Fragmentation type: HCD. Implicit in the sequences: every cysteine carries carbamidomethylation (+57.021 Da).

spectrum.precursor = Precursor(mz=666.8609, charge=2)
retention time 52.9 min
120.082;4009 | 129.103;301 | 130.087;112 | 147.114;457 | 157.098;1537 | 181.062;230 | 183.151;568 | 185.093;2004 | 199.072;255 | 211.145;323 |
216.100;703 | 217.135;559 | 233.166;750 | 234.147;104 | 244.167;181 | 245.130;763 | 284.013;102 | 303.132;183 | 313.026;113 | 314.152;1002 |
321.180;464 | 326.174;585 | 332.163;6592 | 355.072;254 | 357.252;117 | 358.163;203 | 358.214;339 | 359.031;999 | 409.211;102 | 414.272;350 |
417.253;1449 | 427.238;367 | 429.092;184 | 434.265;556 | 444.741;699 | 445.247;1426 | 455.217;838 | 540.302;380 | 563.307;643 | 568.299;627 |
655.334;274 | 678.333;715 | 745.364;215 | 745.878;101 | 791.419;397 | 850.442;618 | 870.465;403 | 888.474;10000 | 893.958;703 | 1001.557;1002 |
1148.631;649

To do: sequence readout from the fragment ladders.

The precursor's neutral mass is 1331.707 Da, given m/z 666.8609 and charge 2+.

y ladder as read from the C-terminus, with water plus a proton (19.018) as the base:
y1 147.114: +128.096 = K
y2 234.147: +87.033 = S
y3 321.180: +87.033 = S
y4 434.265: +113.085 = L/I
y5 563.307: +129.042 = E
y6 678.333: +115.026 = D
y7 791.419: +113.086 = L/I
y8 888.474: +97.055 = P
y9 1001.557: +113.083 = L/I
y10 1148.631: +147.074 = F
How far from the last y ion to MH+? 184.08 = a gap that fits P + S (order open)

Here is the b series, read from the N-terminus and starting from a proton (1.007):
b2 185.093: +184.086 = a gap that fits P + S (order open)
b3 332.163: +147.070 = F
b4 445.247: +113.084 = L/I

Together the steps give [184.086]FLPLDELSSK, with each open stretch written as its mass. Mass does not tell L from I, so L stands for either.

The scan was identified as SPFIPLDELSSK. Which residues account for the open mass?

184.086 = SP (calculated 184.085)
The peptide's calculated mass is 1331.697 Da.

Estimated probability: 99%
Peak identities:
147.114 → y1
234.147 → y2
321.180 → y3
434.265 → y4
563.307 → y5
678.333 → y6
791.419 → y7
888.474 → y8
444.741 → y8^2
1001.557 → y9
1148.631 → y10
185.093 → b2
332.163 → b3
445.247 → b4
129.103 → y1-H2O
130.087 → y1-NH3
870.465 → y8-H2O
314.152 → b3-H2O
427.238 → b4-H2O
157.098 → a2
417.253 → a4
183.151 → int. IP-CO
211.145 → int. IP
217.135 → int. PF-CO
245.130 → int. PF
326.174 → int. PLD
358.163 → int. LDE
358.214 → int. PFI
455.217 → int. PLDE
568.299 → int. PLDEL
655.334 → int. PLDELS
120.082 → imm F